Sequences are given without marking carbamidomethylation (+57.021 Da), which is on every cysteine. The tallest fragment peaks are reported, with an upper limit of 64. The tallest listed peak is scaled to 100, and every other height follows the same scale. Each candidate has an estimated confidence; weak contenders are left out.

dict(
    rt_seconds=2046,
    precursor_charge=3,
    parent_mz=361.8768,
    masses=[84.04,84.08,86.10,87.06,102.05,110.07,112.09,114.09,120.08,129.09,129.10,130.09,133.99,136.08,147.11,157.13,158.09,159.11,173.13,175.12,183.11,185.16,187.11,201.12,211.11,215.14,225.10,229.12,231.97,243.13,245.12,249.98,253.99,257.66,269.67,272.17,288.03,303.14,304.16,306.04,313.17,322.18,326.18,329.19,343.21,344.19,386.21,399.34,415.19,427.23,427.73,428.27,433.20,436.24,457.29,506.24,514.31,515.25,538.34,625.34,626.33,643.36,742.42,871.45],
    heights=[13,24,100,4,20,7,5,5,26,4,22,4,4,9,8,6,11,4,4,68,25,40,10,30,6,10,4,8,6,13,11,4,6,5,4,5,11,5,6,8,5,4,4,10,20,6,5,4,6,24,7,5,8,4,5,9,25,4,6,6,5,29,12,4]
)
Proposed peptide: VIEVEGPRGK (0.99)
Theoretical neutral mass: 1082.6084 Da | Share of listed intensity explained: 60% | Cleavages seen: 6 of 9 | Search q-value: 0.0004 | Neutral mass: 1082.609 Da
Peaks accounted for: imm. E-H2O = 84.04 | imm. K-NH3 = 84.08 | imm. L/I = 86.10 | imm. E = 102.05 | imm. R-NH3 = 112.09 | y_1-H2O = 129.10 | y_1-NH3 = 130.09 | y_1 = 147.11 | a_2 = 185.16 | y_2-NH3 = 187.11 | internal EV-CO = 201.12 | internal EV-H2O = 211.11 | internal IE-CO = 215.14 | internal EV = 229.12 | internal IE = 243.13 | y_5++ = 257.66 | y_6-H2O++ = 313.17 | y_6++ = 322.18 | y_3-NH3 = 343.21 | y_8-H2O++ = 427.23 | y_8-NH3++ = 427.73 | y_8++ = 436.24 | y_4 = 457.29 | y_5 = 514.31 | y_6-H2O = 625.34 | y_6-NH3 = 626.33 | y_6 = 643.36 | y_7 = 742.42 | y_8 = 871.45

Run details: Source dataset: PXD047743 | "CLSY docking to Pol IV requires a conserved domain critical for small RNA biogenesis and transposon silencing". Taxon: Arabidopsis thaliana. The sample: material: flowers, immunoprecipitated. Peptides were produced with trypsin as the protease. Measurements were performed with Q Exactive as the instrument.